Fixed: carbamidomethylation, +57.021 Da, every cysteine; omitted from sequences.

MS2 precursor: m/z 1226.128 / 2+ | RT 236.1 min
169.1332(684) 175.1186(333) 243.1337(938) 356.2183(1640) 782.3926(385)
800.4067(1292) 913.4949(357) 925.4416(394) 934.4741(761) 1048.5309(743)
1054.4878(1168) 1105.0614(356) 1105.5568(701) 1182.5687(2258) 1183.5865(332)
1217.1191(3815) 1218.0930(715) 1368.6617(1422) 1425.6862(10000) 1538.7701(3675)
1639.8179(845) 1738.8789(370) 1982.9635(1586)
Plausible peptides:
1. ELLIDESLIGWKEYEMEVVR (prob. 99%)
Formula: C111H175N25O35S; Calculated monoisotopic mass: 2450.2403 Da; Share of listed intensity explained: 93%; Bonds covered: 13 of 19; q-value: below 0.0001; Measured neutral mass: 2450.241 Da; Residues the ladder does not order: E1-L2, Y14-V19
Assignments: {"y1": 175.1186, "y7": 925.4416, "y8": 1054.4878, "y9": 1182.5687, "y10": 1368.6617, "y11": 1425.6862, "y12": 1538.7701, "y14": 1738.8789, "y15++": 934.4741, "y16": 1982.9635, "y17++": 1048.5309, "y18++": 1105.0614, "b2": 243.1337, "b3": 356.2183, "b7": 800.4067, "b8": 913.4949, "b7-H2O": 782.3926, "precursor-H2O++": 1217.1191, "y18++ iso1": 1105.5568}

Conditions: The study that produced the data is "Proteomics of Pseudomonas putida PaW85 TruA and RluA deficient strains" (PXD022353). Sample species: Pseudomonas putida KT2440. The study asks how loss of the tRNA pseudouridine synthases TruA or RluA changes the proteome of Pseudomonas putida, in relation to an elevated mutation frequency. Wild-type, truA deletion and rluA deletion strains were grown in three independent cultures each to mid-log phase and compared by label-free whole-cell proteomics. Experimental condition: strain: PaW85 (KT2440 isogenic); material: whole cells; genotype: rluA deletion; medium: M9 glucose + casamino acids; time: mid-log phase. Enzymatic digestion was performed using trypsin. The mass spectrometer was LTQ Orbitrap XL.